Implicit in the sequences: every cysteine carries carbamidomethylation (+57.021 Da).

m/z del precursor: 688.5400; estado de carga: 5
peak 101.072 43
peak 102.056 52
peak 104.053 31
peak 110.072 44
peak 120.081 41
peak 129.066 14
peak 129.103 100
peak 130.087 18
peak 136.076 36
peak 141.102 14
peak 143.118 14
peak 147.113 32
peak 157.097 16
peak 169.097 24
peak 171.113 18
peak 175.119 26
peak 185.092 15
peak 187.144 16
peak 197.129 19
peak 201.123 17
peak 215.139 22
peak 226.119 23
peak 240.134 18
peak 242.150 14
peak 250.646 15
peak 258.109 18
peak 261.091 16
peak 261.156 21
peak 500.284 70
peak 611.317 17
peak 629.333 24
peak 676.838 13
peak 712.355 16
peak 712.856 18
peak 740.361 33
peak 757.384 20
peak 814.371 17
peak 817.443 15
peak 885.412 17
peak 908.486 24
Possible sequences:
1) ITHKGEIEIESDAPMKEQEAAMEIQEPAANK isolated at M+1, 0.90
Modifications: none
Cleavages seen: 8 of 30
From protein: PHD finger protein 3 (PHF3, Q92576)
Location: 1053-1083
Species: Homo sapiens
Neutral mass: 3437.664 Da (M+1 peak)
Stretches of unproven order: I1-T2, H3-E8, I9-D12, P14-I24, Q25-E26, P27-A29
Labelled peaks: immonium Q at 101.072; immonium E at 102.056; immonium M at 104.053; immonium H at 110.072; y1-H2O at 129.103; y1-NH3 at 130.087; internal AP-CO at 141.102; y1 at 147.113; internal AP at 169.097; a2 at 187.144; b2-H2O at 197.129; b2 at 215.139; internal PAA at 240.134; internal IQ at 242.150; y5++ at 250.646; internal EQ at 258.109; internal ME at 261.091; y2 at 261.156; y5 at 500.284; y6-H2O at 611.317; b12++ at 676.838; b13++ at 712.355; b13++ 13C at 712.856; y7-NH3 at 740.361; y7 at 757.384; b8 at 908.486

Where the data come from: The sample was obtained from Homo sapiens. Sample conditions: material: peripheral blood mononuclear cells; treatment: inflammatory stimulation; extract: nuclear proteins; method: Q Exactive LC-MS/MS. Proteins were digested with trypsin. Fragmentation: HCD.